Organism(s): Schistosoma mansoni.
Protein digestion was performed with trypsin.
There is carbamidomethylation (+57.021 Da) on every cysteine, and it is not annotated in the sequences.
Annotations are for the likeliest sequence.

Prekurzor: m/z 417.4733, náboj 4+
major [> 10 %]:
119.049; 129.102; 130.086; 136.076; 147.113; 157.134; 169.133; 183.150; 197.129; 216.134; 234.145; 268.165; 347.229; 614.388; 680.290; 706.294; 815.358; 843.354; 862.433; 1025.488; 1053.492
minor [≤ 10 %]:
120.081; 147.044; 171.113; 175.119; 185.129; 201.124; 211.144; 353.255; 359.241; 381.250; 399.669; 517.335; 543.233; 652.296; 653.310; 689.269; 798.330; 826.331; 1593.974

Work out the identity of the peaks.
129.102,y1-H2O
130.086,y1-NH3
136.076,imm. Y
147.113,y1
157.134,internal AL-CO
169.133,internal PV-CO
171.113,internal VA
183.150,internal PL-CO
185.129,internal AL
197.129,internal PV
201.124,y4-NH3 2+
211.144,internal PL
216.134,y2-H2O
234.145,y2
268.165,internal PVA
347.229,y3
381.250,internal LPVA
517.335,y5
543.233,b5
614.388,y6
689.269,b6-NH3
706.294,b6
815.358,a7
826.331,b7-NH3
843.354,b7
1053.492,b9

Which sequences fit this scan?
* YGAHNYHPLPVALSK	99%